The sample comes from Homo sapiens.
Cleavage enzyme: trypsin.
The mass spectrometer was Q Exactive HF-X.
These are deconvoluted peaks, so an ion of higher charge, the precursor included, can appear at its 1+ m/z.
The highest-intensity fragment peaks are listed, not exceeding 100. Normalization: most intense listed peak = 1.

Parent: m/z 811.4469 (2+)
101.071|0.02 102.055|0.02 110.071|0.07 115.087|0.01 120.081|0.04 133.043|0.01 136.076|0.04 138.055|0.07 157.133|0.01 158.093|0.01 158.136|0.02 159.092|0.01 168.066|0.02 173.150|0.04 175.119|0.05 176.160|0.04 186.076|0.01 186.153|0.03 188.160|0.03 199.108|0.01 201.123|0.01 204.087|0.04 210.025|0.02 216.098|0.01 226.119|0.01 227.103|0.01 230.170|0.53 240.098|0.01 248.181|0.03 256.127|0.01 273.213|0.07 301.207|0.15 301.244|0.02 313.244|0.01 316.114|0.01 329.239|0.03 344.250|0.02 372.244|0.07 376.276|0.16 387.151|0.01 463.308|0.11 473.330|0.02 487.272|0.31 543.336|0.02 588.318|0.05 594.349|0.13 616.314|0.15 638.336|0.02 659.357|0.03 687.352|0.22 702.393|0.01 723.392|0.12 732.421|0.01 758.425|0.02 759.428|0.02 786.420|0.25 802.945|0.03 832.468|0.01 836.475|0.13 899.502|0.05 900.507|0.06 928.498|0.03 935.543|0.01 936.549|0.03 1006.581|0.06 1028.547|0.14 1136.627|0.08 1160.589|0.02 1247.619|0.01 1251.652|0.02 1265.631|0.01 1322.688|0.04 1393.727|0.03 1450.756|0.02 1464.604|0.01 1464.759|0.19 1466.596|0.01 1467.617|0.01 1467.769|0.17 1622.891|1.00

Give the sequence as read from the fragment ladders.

Given a precursor m/z of 811.4469 and a charge of 2+, the neutral mass equals 1620.879 Da.

For the y series, read from the C-terminus and start from water plus a proton (19.018):
y1 376.276: +357.258 = K(+229.16)
y2 463.308: +87.032 = S
y3 594.349: +131.041 = M
y4 723.392: +129.043 = E
y5 836.475: +113.083 = L/I
y6 935.543: +99.068 = V
y7 1006.581: +71.038 = A
The gap from the last y ion to the whole peptide (MH+) is 615.31, which corresponds to unidentified residues

b ladder, read from the N-terminal end, beginning with a proton (1.007):
b1 301.207: +300.200 = A with the terminal +229.16
b2 372.244: +71.037 = A
b3 487.272: +115.028 = D
b4 616.314: +129.042 = E
b5 687.352: +71.038 = A
b6 786.420: +99.068 = V
b7 899.502: +113.082 = L/I
b8 1028.547: +129.045 = E
From the last b ion to the whole peptide (MH+ - H2O): 575.33 = unidentified residues

matched_peptide = [TMT6plex]-AADEAVIEMSK[TMT6plex]; calculated_mass = 1620.880 Da. The masses do not tell L from I, so that choice is not read from the ladders.

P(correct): 0.99
Annotation:
  102.055 imm(E)
  230.170 cleaved tag
  273.213 a1
  301.207 b1
  316.114 internal ADE
  344.250 a2
  372.244 b2
  376.276 y1
  387.151 internal ADEA
  463.308 y2
  487.272 b3
  588.318 a4
  594.349 y3
  616.314 b4
  659.357 a5
  687.352 b5
  723.392 y4
  758.425 a6
  786.420 b6
  836.475 y5
  899.502 b7
  935.543 y6
  1006.581 y7
  1028.547 b8